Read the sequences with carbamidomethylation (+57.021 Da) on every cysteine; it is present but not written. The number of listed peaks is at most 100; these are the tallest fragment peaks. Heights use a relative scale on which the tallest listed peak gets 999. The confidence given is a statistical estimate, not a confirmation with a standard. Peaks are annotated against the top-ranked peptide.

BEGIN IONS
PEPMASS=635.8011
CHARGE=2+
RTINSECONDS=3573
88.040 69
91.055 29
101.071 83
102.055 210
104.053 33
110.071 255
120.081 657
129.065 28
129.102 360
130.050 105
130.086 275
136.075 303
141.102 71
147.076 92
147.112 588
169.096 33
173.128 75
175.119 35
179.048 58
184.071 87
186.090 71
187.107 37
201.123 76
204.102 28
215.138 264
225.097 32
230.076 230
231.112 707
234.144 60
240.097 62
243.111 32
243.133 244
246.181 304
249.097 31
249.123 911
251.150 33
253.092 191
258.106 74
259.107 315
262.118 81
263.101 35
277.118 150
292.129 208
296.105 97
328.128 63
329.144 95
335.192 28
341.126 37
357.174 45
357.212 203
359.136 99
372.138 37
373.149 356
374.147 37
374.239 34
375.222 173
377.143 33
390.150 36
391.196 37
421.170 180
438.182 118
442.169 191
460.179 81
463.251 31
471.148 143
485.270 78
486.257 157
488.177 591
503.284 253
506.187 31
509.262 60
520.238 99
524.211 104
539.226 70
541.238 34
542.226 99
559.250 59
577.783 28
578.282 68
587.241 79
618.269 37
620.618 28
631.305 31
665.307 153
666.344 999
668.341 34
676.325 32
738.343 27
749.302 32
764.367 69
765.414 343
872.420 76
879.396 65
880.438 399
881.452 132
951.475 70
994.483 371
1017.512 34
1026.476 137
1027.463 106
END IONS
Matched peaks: 88.040 [D immonium]; 101.071 [Q immonium]; 102.055 [a1]; 120.081 [F immonium]; 129.102 [y1-H2O]; 130.086 [y1-NH3]; 136.075 [Y immonium]; 147.112 [y1]; 230.076 [int(ND)]; 240.097 [int(QE-H2O)]; 246.181 [y2]; 249.123 [a2]; 258.106 [int(QE)]; 259.107 [b2-H2O]; 262.118 [int(FN)]; 277.118 [b2]; 292.129 [int(YQ)]; 329.144 [int(NDV)]; 357.174 [int(QEV)]; 357.212 [y3-H2O]; 373.149 [b3-H2O]; 375.222 [y3]; 377.143 [int(FND)]; 391.196 [int(VYQ)]; 421.170 [int(YQE)]; 485.270 [y4-H2O]; 486.257 [y4-NH3]; 488.177 [b4-H2O]; 503.284 [y4]; 506.187 [b4]; 520.238 [int(VYQE)]; 587.241 [b5-H2O]; 666.344 [y5]; 765.414 [y6]; 880.438 [y7]; 994.483 [y8]
Suggested sequence: EFNDVYQEVK
Estimated probability: 99%
Precursor error: -0.1 ppm; Bonds covered: 8 of 9; Protein: FACT complex subunit SSRP1 (SSRP1, Q08945); Measured neutral mass: 1269.588 Da; Residues the ladder does not order: E1-F2

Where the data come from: Taxon: Homo sapiens. Fragmentation type: HCD.